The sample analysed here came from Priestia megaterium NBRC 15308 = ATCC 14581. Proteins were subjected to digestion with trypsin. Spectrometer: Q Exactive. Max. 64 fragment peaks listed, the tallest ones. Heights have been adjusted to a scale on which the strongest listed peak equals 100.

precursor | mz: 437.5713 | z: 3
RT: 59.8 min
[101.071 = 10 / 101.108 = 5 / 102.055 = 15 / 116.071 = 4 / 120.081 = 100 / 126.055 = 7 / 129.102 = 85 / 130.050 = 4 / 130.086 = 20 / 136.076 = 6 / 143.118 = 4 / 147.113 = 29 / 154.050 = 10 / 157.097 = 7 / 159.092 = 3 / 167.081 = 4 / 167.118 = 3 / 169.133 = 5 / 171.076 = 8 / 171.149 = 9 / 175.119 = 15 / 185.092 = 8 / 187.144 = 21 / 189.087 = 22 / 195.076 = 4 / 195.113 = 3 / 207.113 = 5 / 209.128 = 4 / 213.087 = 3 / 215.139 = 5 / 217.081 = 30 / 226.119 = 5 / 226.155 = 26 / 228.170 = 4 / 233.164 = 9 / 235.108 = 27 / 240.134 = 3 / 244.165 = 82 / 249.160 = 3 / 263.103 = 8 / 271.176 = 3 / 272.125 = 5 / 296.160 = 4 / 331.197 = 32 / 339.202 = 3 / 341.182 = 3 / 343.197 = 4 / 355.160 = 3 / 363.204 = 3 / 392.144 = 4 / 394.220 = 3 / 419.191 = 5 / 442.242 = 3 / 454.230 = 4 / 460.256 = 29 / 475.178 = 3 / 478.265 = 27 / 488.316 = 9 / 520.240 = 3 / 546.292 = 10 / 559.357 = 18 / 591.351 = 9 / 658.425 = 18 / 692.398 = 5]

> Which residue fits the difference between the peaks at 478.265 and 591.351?
The step is 113.086; leucine or isoleucine (L/I) has residue mass 113.084 and matches it.

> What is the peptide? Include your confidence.
VKDFETLFSPK, 0.99

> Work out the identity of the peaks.
101.108 immonium K, 102.055 immonium E, 120.081 immonium F, 129.102 y1-H2O, 130.086 y1-NH3, 147.113 y1, 157.097 y3-H2O++, 167.081 internal-SP-H2O, 185.092 internal-SP, 187.144 internal-TL-CO, 207.113 internal-FS-CO, 215.139 internal-TL, 226.155 y2-H2O, 228.170 b2, 235.108 internal-FS, 244.165 y2, 263.103 internal-DF, 331.197 y3, 343.197 b3, 392.144 internal-DFE, 460.256 y4-H2O, 478.265 y4, 520.240 internal-KDFE, 591.351 y5, 692.398 y6

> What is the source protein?
dITP/XTP pyrophosphatase (rdgB, A0A0B6AJV8), residues 14 to 24.

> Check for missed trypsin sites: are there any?
1; cleavage was missed after K2.